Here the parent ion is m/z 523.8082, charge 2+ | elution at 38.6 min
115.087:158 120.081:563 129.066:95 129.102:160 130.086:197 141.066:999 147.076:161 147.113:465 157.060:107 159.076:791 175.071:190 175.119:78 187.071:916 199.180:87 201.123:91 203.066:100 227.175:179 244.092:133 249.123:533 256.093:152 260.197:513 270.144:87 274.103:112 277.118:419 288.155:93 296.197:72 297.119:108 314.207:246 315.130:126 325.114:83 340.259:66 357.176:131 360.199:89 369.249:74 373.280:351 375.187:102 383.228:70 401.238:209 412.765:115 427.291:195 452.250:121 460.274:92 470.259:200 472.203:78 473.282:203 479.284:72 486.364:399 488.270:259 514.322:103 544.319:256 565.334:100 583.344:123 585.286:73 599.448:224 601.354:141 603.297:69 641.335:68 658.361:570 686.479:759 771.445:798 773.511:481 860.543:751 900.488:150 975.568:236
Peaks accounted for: b2 at 187.071, a2 at 159.076, y6 at 686.479, y8 at 860.543, y2 at 260.197, y7 at 773.511, y1 at 147.113, y4 at 486.364, y3 at 373.280, int(SIL) at 314.207, y9 at 975.568, y5 at 599.448, int(SSIL) at 401.238, y1-NH3 at 130.086, int(SILI) at 427.291, int(SS) at 175.071, int(IL) at 227.175, int(SS-CO) at 147.076, y1-H2O at 129.102, b3-H2O at 256.093, b3 at 274.103, int(SS-H2O) at 157.060, int(SSSI) at 375.187, int(DS) at 203.066, int(SSI) at 288.155, int(SI) at 201.123, int(IL-CO) at 199.180, int(SSI-H2O) at 270.144, y9-H2O 2+ at 479.284, int(SIL-H2O) at 296.197, int(ILI) at 340.259
ID: ADSSSILIIK [99%]
Modified residues: none
Calculated mass: 1045.6019 Da
Precursor error: -0.1 ppm
Share of listed intensity explained: 54%
Protein match: Titin (TTN, Q8WZ42)
Location: 19877-19886
Organism: Homo sapiens
Measured neutral mass: 1045.602 Da
Order not shown by the fragments: none

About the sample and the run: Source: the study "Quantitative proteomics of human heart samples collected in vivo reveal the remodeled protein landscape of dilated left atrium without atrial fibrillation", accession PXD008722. Sample origin: Homo sapiens. Sample conditions: material: right atrium biopsy; clinical group: mitral valve regurgitation; fraction: 2. The proteins underwent trypsin digestion. Instrument: Q Exactive, HCD.